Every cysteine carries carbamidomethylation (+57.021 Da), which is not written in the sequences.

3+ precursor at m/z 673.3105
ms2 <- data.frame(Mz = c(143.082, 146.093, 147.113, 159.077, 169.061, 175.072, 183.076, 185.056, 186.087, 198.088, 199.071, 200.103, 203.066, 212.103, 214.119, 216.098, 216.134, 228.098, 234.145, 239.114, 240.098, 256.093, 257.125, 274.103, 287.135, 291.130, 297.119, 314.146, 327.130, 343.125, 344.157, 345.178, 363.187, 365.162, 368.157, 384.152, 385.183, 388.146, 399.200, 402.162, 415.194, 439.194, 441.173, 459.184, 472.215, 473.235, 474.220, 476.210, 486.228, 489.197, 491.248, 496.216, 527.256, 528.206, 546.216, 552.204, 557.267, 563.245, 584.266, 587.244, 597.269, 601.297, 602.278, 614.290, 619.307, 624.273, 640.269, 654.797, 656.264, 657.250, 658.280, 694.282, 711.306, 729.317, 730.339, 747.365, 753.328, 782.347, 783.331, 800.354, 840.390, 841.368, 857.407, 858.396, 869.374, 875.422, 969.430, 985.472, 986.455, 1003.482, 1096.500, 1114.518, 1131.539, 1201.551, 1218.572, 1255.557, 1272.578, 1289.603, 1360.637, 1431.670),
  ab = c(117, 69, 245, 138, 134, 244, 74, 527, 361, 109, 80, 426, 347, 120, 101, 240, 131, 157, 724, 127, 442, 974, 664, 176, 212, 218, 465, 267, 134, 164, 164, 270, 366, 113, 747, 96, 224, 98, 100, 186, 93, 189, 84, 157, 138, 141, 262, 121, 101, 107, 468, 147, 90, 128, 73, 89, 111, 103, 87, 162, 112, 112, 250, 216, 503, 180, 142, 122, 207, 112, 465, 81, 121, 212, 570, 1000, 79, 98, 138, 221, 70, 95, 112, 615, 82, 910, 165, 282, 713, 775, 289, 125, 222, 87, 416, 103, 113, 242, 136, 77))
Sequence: DSAQGQAAASQQQQQQESK
Chance of being right: 99%
Competing matches: none found
Error: -0.0 ppm
Share of listed intensity explained: 73%
Protein: ABC uptake transporter, substrate-binding protein (NVIE_024150, A0A060HND3)
Protein positions: 34-52
Measured neutral mass: 2016.910 Da
Specificity: one end was not made by the enzyme
Ions assigned:
747.365	y6
256.093	b3-H2O
875.422	y7
1003.482	y8
234.145	y2
986.455	y8-NH3
257.125	int(QQ)
858.396	y7-NH3
730.339	y6-NH3
185.056	b2-H2O
619.307	y5
491.248	y4
658.280	b7
200.103	int(AQ)
1218.572	y10
363.187	y3
186.087	int(QG)
203.066	b2
985.472	y8-H2O
345.178	y3-H2O
314.146	int(QGQ)
474.220	y4-NH3
602.278	y5-NH3
147.113	y1
175.072	a2
1289.603	y11
216.098	int(SQ)
385.183	int(QQQ)
1131.539	y9
800.354	b9
287.135	int(SAQ)
729.317	b8
402.162	b4
274.103	b3
344.157	int(SQQ)
587.244	b6
459.184	b5
640.269	b7-H2O
473.235	y4-H2O
159.077	int(SA)
783.331	b9-NH3
472.215	int(SQQQ)
1360.637	y12
216.134	y2-H2O
1114.518	y9-NH3
711.306	b8-H2O
143.082	int(AA)
1272.578	y11-NH3
857.407	y7-H2O
601.297	y5-H2O
557.267	y9-H2O 2+
198.088	int(SQ-H2O)
214.119	int(AAA)
782.347	b9-H2O
384.152	b4-H2O
415.194	int(ASQQ)
1201.551	y10-NH3
441.173	b5-H2O
869.374	b10-H2O

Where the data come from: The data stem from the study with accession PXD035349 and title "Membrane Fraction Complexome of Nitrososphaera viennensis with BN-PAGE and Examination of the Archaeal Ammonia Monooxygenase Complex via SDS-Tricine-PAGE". Biological source: Nitrososphaera viennensis EN76. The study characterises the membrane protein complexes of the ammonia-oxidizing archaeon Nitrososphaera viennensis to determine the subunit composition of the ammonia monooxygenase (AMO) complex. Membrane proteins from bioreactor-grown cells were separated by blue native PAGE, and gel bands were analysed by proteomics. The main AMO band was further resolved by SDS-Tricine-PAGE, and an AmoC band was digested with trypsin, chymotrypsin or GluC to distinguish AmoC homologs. Sample conditions: strain: EN76; material: membrane fraction; medium: freshwater medium with ammonium chloride and pyruvate; setting: continuous bioreactor culture; extract: n-dodecyl-beta-D-maltoside solubilised membrane proteins, gel bands. Protein cleavage by trypsin. These spectra were measured on Q Exactive HF. Peaks come from MaxQuant's processed lists, in which most multiply charged fragments are given as 1+.